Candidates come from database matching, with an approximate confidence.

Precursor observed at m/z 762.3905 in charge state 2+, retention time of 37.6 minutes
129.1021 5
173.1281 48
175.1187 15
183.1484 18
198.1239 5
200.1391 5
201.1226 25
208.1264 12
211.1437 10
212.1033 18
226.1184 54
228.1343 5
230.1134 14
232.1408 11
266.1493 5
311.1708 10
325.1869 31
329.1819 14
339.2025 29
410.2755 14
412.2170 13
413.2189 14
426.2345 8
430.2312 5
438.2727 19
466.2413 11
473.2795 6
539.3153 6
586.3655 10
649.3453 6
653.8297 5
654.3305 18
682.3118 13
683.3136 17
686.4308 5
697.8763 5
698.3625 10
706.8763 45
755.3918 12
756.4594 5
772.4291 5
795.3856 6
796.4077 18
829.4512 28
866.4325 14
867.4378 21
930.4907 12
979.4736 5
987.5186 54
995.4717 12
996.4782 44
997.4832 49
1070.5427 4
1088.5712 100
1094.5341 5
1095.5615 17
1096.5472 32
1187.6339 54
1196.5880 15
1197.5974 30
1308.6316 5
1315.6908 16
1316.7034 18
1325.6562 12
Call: TVQTVEALTDQYR [firm, 99%]
Modified residues: none | Elemental formula: C65H106N18O24 | Calculated monoisotopic mass: 1522.7627 Da | Error: +2.4 ppm | Intensity explained: 17% | Neutral mass: 1522.766 Da | Order not shown by the fragments: T1-V2, T9-D10, Q11-Y12
What each peak is: 175.1187 (y1) | 466.2413 (y3) | 682.3118 (y5) | 795.3856 (y6) | 866.4325 (y7) | 995.4717 (y8) | 1094.5341 (y9) | 201.1226 (b2) | 329.1819 (b3) | 430.2312 (b4) | 653.8297 (y11-NH3++) | 311.1708 (b3-H2O) | 412.2170 (b4-H2O) | 173.1281 (a2)

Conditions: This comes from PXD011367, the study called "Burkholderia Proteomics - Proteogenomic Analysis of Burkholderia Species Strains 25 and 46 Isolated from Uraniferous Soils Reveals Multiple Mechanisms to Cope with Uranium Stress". The sample analysed here came from Burkholderia sp. H5.7(2011). Cell pellets lysed in SDS buffer with freeze-thaw and bead beating; SDS-PAGE lanes cut into four sections, in-gel trypsin digestion; nanoLC C18 60 min gradient, Q Exactive HF data-dependent MS/MS; three technical replicates. Conditions of this sample: strain: SRS-46; genome: SAMN08567954; material: cells; treatment: uranyl nitrate; dose: 1000 µM uranium; time: 1 day; medium: 4 M medium with 0.04% yeast extract. Proteolysis: trypsin.